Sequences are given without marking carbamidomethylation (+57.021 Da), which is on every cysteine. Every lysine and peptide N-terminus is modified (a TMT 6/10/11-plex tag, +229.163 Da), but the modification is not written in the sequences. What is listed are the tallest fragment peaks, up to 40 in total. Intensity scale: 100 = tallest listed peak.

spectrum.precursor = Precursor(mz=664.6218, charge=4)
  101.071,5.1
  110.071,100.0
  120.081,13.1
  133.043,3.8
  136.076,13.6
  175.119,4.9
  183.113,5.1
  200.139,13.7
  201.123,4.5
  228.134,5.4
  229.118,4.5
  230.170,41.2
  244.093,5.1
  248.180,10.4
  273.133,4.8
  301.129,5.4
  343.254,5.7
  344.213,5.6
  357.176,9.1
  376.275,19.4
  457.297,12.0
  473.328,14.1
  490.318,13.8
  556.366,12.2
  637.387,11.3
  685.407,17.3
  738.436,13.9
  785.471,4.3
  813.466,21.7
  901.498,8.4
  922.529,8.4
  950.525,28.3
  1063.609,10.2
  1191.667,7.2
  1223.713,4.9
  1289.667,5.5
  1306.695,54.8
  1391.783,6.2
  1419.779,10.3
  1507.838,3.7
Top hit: NLVEQHIQDIVVHYTFNK, almost certain, 99%
Mods: only the fixed ones
Molecular formula: C116[13C]8H193N29[15N]2O33
Precursor error: -0.2 ppm
Intensity explained: 87%
Bonds covered: 15 of 17
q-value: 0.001
Organism: Homo sapiens
Observed mass: 2654.458 Da
Residues whose order the peaks leave open: V11-H13
Peak identities: 101.071 (Imm-Q) | 110.071 (Imm-H) | 120.081 (Imm-F) | 136.076 (Imm-Y) | 201.123 (internal VE-CO) | 229.118 (internal VE) | 230.170 (cleaved tag) | 244.093 (internal QD) | 273.133 (internal HY-CO) | 301.129 (internal HY) | 344.213 (b1) | 357.176 (internal VEQ) | 376.275 (y1) | 457.297 (b2) | 490.318 (y2) | 556.366 (b3) | 637.387 (y3) | 685.407 (b4) | 738.436 (y4) | 785.471 (a5) | 813.466 (b5) | 901.498 (y5) | 922.529 (a6) | 950.525 (b6) | 1063.609 (b7) | 1191.667 (b8) | 1289.667 (b9-NH3) | 1306.695 (b9) | 1391.783 (a10) | 1419.779 (b10)

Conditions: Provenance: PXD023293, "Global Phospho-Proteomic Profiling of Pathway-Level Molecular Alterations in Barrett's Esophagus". This one is from Homo sapiens. Proteins were subjected to digestion with trypsin. Data acquired on Q Exactive HF-X. Charge deconvolution was applied to those fragments whose charge was readable.